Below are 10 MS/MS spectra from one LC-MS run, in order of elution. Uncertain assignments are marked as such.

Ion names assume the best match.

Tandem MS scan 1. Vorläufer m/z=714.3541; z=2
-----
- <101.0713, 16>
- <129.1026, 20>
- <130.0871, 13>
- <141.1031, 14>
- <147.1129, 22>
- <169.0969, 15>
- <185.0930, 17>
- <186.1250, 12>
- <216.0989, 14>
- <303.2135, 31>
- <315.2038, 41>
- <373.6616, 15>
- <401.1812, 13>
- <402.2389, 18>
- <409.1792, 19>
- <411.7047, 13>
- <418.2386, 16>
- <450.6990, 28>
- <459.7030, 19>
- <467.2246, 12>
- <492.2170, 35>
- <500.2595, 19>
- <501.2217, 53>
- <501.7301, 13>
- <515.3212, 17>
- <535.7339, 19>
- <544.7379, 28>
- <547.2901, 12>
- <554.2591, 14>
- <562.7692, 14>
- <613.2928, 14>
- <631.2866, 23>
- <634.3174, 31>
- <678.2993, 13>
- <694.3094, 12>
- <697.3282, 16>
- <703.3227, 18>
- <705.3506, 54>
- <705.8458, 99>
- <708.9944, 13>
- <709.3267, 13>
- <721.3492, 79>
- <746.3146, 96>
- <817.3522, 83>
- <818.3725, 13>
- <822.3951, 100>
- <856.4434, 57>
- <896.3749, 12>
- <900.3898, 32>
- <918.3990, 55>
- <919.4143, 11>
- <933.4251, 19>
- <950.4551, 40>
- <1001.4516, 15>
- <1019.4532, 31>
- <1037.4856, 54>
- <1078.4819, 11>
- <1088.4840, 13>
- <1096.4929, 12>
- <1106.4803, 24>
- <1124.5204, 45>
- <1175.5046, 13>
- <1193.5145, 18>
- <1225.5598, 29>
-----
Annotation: 705.8458 [p-17^2], 856.4434 [y8], 705.3506 [p-18^2], 315.2038 [y3], 147.1129 [y1], 129.1026 [y1-18], 402.2389 [y4], 515.3212 [y5], 101.0713 [a1], 554.2591 [b4-18], 130.0871 [y1-17], 896.3749 [b7-17], 1096.4929 [b9-17]
Proposed peptide: QEEK[Carbamidomethyl]PEDISPAK
Confidence: 25%
Runners-up: [Carbamidomethyl]-QEEKPEDISPAK (10%)
Localization is not certain.
Observed mass: 1426.694 Da

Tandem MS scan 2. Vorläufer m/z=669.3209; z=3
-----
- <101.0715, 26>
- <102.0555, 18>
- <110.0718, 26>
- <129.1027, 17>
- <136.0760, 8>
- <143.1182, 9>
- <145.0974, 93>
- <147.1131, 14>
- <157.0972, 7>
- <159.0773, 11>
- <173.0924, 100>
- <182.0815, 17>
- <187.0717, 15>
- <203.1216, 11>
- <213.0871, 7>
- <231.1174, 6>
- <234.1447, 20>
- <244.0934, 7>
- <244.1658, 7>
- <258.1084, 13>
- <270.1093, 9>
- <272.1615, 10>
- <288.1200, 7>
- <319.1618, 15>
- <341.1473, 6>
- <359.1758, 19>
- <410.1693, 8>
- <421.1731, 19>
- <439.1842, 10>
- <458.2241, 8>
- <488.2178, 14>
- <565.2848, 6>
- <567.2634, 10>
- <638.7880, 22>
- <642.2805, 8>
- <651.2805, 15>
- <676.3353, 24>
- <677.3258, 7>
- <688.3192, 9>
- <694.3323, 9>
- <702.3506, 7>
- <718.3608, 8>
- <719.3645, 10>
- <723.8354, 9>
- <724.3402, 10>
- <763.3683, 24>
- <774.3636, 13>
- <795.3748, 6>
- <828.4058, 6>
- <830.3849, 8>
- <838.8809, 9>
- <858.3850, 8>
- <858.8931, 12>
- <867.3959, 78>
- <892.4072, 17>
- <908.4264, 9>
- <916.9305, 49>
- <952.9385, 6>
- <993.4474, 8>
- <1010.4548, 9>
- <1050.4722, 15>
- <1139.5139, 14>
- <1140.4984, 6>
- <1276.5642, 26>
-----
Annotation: 173.0924 [b2], 145.0974 [a2], 867.3959 [y16^2], 916.9305 [y17^2], 110.0718 [H immonium], 1276.5642 [y11], 638.7880 [y11^2], 234.1447 [y2], 102.0555 [E immonium], 129.1027 [y1-18], 187.0717 [GE internal], 147.1131 [y1], 1139.5139 [y10], 774.3636 [y14^2], 858.8931 [y16-17^2], 159.0773 [GE-28 internal], 272.1615 [b3], 724.3402 [y13^2 isotope], 838.8809 [y15^2], 908.4264 [y17-17^2], 270.1093 [GET-18 internal], 694.3323 [y6], 1010.4548 [y9], 688.3192 [y12^2], 723.8354 [y13^2], 858.3850 [y16-18^2], 458.2241 [b5], 993.4474 [y9-17], 244.1658 [a3], 157.0972 [VG internal], 244.0934 [EN internal], 288.1200 [GET internal], 565.2848 [y5], 795.3748 [y7]
Proposed peptide: TAVGETAVHENTTETTESK selected as M+1
Confidence: 99%
Runners-up: n/a
Modifications: none
Chemical formula: C81H133N23O36
Calculated monoisotopic mass: 2003.9284 Da
Cleavages seen: 14 of 18
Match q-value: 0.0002
Observed mass: 2004.941 Da (M+1 peak)

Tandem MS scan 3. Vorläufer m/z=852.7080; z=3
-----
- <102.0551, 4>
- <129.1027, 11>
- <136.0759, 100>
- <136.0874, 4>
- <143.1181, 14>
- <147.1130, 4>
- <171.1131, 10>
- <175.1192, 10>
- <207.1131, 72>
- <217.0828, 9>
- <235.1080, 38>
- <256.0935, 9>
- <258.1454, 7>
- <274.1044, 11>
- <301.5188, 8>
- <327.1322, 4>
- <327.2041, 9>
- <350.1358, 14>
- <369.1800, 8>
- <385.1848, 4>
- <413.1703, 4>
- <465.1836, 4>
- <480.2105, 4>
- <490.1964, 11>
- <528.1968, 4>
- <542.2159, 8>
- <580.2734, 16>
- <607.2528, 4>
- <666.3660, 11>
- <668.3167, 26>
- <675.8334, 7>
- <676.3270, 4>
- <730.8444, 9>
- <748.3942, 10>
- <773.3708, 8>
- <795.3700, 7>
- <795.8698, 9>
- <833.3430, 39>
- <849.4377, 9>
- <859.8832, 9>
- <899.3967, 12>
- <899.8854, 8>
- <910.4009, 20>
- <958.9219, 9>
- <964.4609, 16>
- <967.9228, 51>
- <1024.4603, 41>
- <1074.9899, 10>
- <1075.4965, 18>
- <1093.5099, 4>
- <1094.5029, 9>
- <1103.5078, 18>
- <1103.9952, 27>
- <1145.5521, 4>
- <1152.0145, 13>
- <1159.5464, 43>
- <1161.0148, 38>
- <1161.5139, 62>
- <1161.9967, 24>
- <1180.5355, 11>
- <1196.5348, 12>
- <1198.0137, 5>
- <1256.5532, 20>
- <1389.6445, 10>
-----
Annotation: 136.0759 [Y immonium], 207.1131 [a2], 1161.5139 [y22^2 isotope], 967.9228 [y18^2], 1159.5464 [y11], 1024.4603 [y19^2], 833.3430 [y8], 235.1080 [b2], 1161.0148 [y22^2], 1103.5078 [y21^2], 1075.4965 [y20^2 isotope], 580.2734 [y11^2], 350.1358 [b3], 1152.0145 [y22-18^2], 1196.5348 [y23^2], 129.1027 [y1-18], 490.1964 [b5-18], 274.1044 [DGT internal], 1389.6445 [y13], 1074.9899 [y20^2], 795.8698 [y15^2 isotope], 327.2041 [PTK internal], 217.0828 [DT internal], 730.8444 [y14^2], 958.9219 [y18-18^2], 1094.5029 [y21-18^2], 256.0935 [DGT-18 internal], 859.8832 [y16^2], 258.1454 [y2-18], 795.3700 [y15^2], 607.2528 [y6], 147.1130 [y1], 102.0551 [E immonium]
Proposed peptide: YADGTIDTEEATEPTKPEGC[Carbamidomethyl]GGEK selected as M+1
Confidence: 99%
Runners-up: n/a
Modifications: carbamidomethylation on C20
Chemical formula: C105H163N27O45S
Calculated monoisotopic mass: 2554.1017 Da
Cleavages seen: 14 of 23
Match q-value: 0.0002
Observed mass: 2555.102 Da (M+1 peak)

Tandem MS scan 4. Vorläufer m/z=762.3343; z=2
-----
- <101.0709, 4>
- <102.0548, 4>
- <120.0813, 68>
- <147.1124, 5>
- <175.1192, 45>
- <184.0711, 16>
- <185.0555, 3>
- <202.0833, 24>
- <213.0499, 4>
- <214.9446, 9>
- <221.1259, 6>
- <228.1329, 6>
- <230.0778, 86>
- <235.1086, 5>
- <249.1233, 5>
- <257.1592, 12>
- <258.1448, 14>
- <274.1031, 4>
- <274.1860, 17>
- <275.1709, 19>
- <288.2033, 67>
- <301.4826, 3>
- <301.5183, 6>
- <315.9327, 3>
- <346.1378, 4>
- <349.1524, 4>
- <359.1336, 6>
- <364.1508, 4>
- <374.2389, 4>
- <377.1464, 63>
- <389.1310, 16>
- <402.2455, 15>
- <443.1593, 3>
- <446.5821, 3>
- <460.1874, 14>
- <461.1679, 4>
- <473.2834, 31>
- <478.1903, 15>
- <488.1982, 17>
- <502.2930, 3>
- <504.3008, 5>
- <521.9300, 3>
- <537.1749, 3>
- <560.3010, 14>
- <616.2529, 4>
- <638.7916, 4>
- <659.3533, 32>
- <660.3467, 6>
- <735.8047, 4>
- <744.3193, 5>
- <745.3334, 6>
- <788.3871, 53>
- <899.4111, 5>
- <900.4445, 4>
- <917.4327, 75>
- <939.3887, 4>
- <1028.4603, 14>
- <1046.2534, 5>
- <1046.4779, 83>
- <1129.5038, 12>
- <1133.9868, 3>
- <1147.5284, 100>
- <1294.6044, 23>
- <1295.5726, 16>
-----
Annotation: 1147.5284 [y9], 230.0778 [b2], 1046.4779 [y8], 917.4327 [y7], 120.0813 [F immonium], 377.1464 [b3], 788.3871 [y6], 175.1192 [y1], 659.3533 [y5], 473.2834 [y4], 202.0833 [a2], 1294.6044 [y10], 274.1860 [y2], 478.1903 [b4], 402.2455 [y3], 1028.4603 [y8-18], 460.1874 [b4-18], 257.1592 [y2-17], 1129.5038 [y9-18], 228.1329 [QV internal], 359.1336 [b3-18], 249.1233 [FT internal], 899.4111 [y7-18], 461.1679 [b4-17], 346.1378 [DFT-18 internal], 349.1524 [a3], 102.0548 [E immonium], 101.0709 [Q immonium], 638.7916 [y10-18^2], 213.0499 [b2-17], 364.1508 [DFT internal]
Proposed peptide: NDFTEEEE[Carbamidomethyl]AQVR
Confidence: 75%
Runners-up: n/a
Observed mass: 1522.654 Da

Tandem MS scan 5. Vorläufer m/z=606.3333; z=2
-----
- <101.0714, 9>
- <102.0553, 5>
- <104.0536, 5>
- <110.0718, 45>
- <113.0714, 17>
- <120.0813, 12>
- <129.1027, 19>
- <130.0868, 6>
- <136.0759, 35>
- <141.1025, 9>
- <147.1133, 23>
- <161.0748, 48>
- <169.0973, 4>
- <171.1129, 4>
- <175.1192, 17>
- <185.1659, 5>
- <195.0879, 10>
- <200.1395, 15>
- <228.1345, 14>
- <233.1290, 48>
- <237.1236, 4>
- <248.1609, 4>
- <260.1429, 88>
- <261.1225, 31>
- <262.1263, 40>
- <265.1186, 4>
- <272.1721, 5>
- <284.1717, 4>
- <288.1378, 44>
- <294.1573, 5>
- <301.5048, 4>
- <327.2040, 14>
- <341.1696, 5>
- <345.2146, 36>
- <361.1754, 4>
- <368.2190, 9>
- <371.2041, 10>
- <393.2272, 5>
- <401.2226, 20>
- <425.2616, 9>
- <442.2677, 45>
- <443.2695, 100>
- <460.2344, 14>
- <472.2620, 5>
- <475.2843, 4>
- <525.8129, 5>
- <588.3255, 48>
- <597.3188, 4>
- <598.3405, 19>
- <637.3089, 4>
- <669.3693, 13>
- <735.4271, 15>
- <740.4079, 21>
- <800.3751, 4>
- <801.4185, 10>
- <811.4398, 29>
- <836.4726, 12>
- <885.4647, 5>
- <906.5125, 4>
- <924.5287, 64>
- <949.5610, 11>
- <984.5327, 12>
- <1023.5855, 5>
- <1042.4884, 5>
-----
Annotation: 260.1429 [a2], 924.5287 [y10], 161.0748 [a1], 110.0718 [H immonium], 288.1378 [b2], 811.4398 [y9], 147.1133 [y1], 740.4079 [y8], 401.2226 [b3], 129.1027 [y1-18], 228.1345 [GGI internal], 327.2040 [LAAA internal], 669.3693 [y7], 371.2041 [y3], 130.0868 [y1-17], 472.2620 [b4], 104.0536 [M immonium], 1023.5855 [y11], 284.1717 [y2], 906.5125 [y10-18]
Proposed peptide: M[Carbamidomethyl]VLAAAGGISHK
Confidence: 60%
Runners-up: [Carbamidomethyl]-MVLAAAGGISHK (25%)
Localization is not certain.
Observed mass: 1210.652 Da

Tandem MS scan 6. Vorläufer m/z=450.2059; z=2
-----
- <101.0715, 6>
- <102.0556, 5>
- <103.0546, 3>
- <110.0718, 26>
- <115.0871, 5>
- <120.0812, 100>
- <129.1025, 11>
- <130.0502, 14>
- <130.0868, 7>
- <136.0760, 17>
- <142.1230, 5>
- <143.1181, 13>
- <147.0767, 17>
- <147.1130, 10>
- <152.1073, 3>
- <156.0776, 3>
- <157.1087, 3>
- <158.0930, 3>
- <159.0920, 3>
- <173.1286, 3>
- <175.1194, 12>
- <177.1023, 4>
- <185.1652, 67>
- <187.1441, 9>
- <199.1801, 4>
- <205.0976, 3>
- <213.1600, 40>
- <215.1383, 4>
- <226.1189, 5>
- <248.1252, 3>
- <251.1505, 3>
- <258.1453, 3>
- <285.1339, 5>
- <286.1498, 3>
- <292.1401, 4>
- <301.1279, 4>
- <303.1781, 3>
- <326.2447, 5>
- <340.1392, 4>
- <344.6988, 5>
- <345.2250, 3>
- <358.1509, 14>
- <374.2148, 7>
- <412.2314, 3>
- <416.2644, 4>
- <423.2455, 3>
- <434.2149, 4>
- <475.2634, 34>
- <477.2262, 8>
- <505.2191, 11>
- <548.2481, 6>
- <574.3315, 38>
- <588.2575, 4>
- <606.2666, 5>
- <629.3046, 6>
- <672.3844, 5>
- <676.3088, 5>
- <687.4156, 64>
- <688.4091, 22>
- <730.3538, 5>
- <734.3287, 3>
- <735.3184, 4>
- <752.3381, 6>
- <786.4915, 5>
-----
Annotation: 120.0812 [F immonium], 110.0718 [H immonium], 136.0760 [Y immonium], 147.0767 [y1], 130.0502 [y1-17], 358.1509 [GYH internal], 505.2191 [b4], 477.2262 [a4], 101.0715 [Q immonium], 752.3381 [y6], 177.1023 [a2], 248.1252 [y2], 205.0976 [b2], 734.3287 [y6-18]
Proposed peptide: FGYHFTQ
Confidence: 60%
Runners-up: n/a
Observed mass: 898.397 Da

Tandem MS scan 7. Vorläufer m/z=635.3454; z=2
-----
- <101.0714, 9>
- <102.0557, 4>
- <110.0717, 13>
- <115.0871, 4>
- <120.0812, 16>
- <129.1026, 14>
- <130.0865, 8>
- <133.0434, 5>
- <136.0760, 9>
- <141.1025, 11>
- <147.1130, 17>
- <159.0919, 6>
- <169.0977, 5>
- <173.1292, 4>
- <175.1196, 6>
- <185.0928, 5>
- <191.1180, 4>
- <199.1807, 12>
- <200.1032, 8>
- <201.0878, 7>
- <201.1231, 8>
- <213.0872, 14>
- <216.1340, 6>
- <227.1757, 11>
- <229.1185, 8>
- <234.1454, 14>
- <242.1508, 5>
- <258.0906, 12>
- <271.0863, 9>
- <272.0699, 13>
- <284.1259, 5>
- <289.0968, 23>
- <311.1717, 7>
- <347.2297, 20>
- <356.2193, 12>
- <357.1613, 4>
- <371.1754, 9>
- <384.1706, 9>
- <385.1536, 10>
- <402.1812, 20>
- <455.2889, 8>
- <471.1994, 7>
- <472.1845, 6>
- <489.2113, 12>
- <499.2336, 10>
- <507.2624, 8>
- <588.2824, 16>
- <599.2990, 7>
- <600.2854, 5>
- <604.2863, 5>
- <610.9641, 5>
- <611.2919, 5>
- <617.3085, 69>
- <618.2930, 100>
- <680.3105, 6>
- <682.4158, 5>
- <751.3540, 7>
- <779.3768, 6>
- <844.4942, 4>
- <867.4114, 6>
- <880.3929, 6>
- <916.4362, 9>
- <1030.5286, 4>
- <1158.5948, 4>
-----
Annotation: 147.1130 [y1], 588.2824 [y5], 234.1454 [y2], 129.1026 [y1-18], 199.1807 [a2], 227.1757 [b2], 455.2889 [b4], 130.0865 [y1-17], 216.1340 [y2-18], 682.4158 [b6], 133.0434 [C(cam) immonium], 102.0557 [E immonium]
Proposed peptide: LLVENLPPC[Carbamidomethyl]SK
Confidence: 55%
Runners-up: LLEVVQPC[Carbamidomethyl]LQA (25%)
More than one peptide fits the precursor and some of the fragments.
Observed mass: 1268.676 Da

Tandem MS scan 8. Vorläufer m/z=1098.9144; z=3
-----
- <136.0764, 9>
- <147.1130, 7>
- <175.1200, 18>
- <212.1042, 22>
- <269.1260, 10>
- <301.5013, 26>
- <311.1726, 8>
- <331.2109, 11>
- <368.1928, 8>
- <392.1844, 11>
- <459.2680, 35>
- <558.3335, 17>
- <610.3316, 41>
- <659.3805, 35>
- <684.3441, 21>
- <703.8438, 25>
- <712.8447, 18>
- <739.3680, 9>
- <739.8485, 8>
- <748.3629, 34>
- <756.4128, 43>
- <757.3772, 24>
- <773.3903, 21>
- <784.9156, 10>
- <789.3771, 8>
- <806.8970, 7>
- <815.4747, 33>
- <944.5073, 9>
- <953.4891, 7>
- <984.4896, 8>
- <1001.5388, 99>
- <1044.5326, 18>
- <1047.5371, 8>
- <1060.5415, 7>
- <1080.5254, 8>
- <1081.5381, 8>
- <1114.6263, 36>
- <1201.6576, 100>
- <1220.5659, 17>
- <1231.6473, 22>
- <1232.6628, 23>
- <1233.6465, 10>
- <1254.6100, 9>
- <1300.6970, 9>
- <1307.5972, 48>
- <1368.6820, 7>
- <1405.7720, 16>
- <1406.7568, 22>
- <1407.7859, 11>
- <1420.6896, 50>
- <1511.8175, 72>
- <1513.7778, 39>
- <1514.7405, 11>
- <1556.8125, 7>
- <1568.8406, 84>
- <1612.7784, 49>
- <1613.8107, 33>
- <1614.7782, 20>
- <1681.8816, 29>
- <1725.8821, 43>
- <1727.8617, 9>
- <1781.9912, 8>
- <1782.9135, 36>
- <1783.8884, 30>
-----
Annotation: 1201.6576 [y13], 1001.5388 [y11], 1568.8406 [y17], 1511.8175 [y16], 1612.7784 [b16], 1725.8821 [b17], 756.4128 [y16^2], 1782.9135 [b18], 1114.6263 [y12], 659.3805 [y7], 459.2680 [y5], 748.3629 [b15-18^2], 815.4747 [y9], 757.3772 [b15^2], 212.1042 [PN internal], 684.3441 [b6], 175.1200 [y1], 712.8447 [b14-18^2], 558.3335 [y6], 331.2109 [y3], 269.1260 [GPN internal], 784.9156 [y17^2], 136.0764 [Y immonium], 1254.6100 [b12], 1300.6970 [y14], 944.5073 [y10], 311.1726 [PNV internal], 1081.5381 [b22-18^2], 368.1928 [GPNV internal], 953.4891 [b9], 1368.6820 [b28^2], 806.8970 [b16^2]
Proposed peptide: GNVYIHPTASVDSTAVLGPNVSIGEGVTVGAGVR selected as M+1
Confidence: 99%
Runners-up: n/a
Modifications: none
Chemical formula: C143H233N41O48
Calculated monoisotopic mass: 3292.7052 Da
Cleavages seen: 18 of 33
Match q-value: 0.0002
Protein: GDP-mannose pyrophosphorylase A (GMPPA, F1NYN9)
Organism: Gallus gallus
Observed mass: 3293.721 Da (M+1 peak)

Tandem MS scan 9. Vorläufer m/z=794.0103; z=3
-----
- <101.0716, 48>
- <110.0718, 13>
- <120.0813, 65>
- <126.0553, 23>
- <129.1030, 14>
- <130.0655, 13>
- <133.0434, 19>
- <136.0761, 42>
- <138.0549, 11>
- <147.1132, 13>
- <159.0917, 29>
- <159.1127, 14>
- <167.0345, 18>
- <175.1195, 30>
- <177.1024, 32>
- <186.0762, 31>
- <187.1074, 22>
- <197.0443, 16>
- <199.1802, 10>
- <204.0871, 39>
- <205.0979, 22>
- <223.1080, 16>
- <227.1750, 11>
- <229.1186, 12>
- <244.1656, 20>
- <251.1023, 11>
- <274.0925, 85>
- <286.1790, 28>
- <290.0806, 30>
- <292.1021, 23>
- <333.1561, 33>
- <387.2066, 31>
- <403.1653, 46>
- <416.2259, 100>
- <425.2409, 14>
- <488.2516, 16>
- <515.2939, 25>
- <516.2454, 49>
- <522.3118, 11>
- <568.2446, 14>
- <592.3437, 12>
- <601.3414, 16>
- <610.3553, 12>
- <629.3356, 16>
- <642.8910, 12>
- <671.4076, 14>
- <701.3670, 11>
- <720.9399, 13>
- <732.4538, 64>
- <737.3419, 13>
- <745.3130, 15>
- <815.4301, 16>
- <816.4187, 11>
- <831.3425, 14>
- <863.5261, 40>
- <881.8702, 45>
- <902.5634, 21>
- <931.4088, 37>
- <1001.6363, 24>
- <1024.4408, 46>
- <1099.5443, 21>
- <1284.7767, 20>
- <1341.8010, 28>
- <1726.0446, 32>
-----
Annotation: 416.2259 [y4], 120.0813 [F immonium], 101.0716 [Q immonium], 1024.4408 [y18^2], 881.8702 [y16^2], 136.0761 [Y immonium], 931.4088 [y17^2], 333.1561 [b3], 177.1024 [a2], 175.1195 [y1], 159.0917 [W immonium], 515.2939 [y5], 205.0979 [b2], 745.3130 [y13^2], 831.3425 [y15^2], 701.3670 [y6]
Proposed peptide: GFQWVTGDTGTDYDNWVPSGR, carrying a sodium ion in place of a proton (+21.982 Da) at an undetermined site
Confidence: 90%
Runners-up: n/a
Protein: Thrombomodulin (THBD, A0A8V0Z4G6)
Organism: Gallus gallus
Observed mass: 2379.009 Da

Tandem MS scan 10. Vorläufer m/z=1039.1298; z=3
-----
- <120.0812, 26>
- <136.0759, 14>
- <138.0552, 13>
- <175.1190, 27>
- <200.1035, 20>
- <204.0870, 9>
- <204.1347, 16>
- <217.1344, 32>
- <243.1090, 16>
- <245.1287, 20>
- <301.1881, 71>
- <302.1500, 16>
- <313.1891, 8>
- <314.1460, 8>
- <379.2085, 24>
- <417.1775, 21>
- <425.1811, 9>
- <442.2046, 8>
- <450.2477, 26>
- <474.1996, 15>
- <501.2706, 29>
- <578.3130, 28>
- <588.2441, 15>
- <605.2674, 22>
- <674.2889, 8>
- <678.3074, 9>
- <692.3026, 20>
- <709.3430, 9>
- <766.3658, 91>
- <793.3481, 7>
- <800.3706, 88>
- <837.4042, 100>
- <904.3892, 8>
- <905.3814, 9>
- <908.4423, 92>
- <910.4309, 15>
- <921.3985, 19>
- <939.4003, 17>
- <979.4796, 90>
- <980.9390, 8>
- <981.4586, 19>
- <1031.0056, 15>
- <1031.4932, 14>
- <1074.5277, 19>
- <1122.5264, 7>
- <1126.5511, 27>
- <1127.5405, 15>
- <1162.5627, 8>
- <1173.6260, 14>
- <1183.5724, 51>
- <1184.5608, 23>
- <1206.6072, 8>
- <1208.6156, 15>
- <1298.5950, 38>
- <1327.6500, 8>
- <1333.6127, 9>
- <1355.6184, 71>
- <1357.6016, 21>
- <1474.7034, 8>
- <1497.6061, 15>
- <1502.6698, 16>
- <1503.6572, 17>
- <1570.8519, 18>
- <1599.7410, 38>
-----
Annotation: 837.4042 [y8], 908.4423 [y9], 766.3658 [y7], 979.4796 [y10], 800.3706 [y16^2], 1355.6184 [y14], 1183.5724 [y12], 1599.7410 [y16], 1298.5950 [y13], 217.1344 [PF-28 internal], 1126.5511 [y11], 175.1190 [y1], 120.0812 [F immonium], 450.2477 [y4], 379.2085 [y3], 605.2674 [b6], 417.1775 [PFGN[Deamidated] internal], 245.1287 [PF internal], 692.3026 [b7], 200.1035 [b2], 921.3985 [b9], 302.1500 [PFG internal], 243.1090 [QN internal], 1502.6698 [y15], 474.1996 [PFGN[Deamidated]G internal], 588.2441 [b6-17], 136.0759 [Y immonium], 709.3430 [y6], 678.3074 [y14^2], 425.1811 [b5-17], 442.2046 [b5], 314.1460 [b3], 674.2889 [b7-18], 904.3892 [b9-17], 793.3481 [b8]
Proposed peptide: AQNGAYSTQSFSNGTPFGN[Deamidated]GFAAAGMQAGFR selected as M+2
Confidence: 90%
Runners-up: n/a
Modifications: deamidation on N19
Chemical formula: C135H193N39O45S
Calculated monoisotopic mass: 3112.3733 Da
Cleavages seen: 21 of 30
Observed mass: 3114.368 Da (M+2 peak)

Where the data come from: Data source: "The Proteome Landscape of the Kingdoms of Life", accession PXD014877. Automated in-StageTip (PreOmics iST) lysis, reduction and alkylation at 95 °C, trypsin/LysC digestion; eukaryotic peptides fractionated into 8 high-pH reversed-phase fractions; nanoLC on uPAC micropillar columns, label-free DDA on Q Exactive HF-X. Sample details: organism: Gallus gallus; fraction: high-pH fraction 7. Digest: trypsin. For these spectra the fragmentation method was HCD.